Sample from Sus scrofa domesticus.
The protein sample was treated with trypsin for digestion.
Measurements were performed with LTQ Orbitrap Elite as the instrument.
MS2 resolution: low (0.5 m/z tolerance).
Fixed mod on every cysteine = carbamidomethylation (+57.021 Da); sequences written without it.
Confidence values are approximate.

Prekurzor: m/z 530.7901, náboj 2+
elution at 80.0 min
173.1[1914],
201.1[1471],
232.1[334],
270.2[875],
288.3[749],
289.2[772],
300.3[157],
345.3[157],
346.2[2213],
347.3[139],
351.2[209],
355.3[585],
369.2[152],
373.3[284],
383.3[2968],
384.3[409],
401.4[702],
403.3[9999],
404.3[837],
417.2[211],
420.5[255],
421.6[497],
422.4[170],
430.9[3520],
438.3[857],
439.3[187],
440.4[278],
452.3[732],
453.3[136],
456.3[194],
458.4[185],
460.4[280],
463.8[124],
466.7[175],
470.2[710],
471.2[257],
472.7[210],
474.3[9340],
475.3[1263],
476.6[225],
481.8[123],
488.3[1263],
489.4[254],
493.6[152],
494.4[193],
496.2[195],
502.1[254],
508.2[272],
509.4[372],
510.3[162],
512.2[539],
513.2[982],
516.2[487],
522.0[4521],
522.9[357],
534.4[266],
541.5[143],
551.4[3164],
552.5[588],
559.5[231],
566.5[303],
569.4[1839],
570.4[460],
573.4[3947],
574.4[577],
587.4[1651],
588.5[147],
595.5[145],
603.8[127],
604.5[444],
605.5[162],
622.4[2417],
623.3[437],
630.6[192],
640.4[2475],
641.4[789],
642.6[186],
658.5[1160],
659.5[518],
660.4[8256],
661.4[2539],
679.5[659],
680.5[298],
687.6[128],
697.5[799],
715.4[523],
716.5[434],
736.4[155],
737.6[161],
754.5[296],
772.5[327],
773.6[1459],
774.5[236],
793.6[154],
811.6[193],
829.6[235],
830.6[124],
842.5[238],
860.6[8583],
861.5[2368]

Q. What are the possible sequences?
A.
1. SISISVAGGGGR (confidence 99%)

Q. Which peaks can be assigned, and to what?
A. a2 = 173.1, b2 = 201.1, y2 = 232.1, b3-H2O = 270.2, b3 = 288.3, y3 = 289.2, y4 = 346.2, a4 = 373.3, b4-H2O = 383.3, b4 = 401.4, y5 = 403.3, y5 iso1 = 404.3, y10++ = 430.9, a5 = 460.4, y6 = 474.3, y6 iso1 = 475.3, b5 = 488.3, b5 iso1 = 489.4, prec-H2O++ = 522.0, a6 = 559.5, b6-H2O = 569.4, b6-H2O iso1 = 570.4, y7 = 573.4, y7 iso1 = 574.4, b6 = 587.4, b6 iso1 = 588.5, b7-H2O = 640.4, b7-H2O iso1 = 641.4, b7 = 658.5, b7 iso1 = 659.5, y8 = 660.4, y8 iso1 = 661.4, b8-H2O = 697.5, b8 = 715.4, b9-H2O = 754.5, b9 = 772.5, y9 = 773.6, y9 iso1 = 774.5, b10 = 829.6, b10 iso1 = 830.6, y10-H2O = 842.5, y10 = 860.6, y10 iso1 = 861.5

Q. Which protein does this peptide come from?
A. Keratin, type II cytoskeletal 1 (KRT1, A0A8D1UWX1), residues 76 to 87 (not unique: other genes encoding it, 1).

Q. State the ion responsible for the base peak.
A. The peak at m/z 403.3 is y5: the last 5 residues (GGGGR), charge 1+.

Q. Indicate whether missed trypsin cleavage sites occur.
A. Missed sites: 0.

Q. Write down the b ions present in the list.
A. b2, b3, b4, b5, b6, b7, b8, b9 and b10.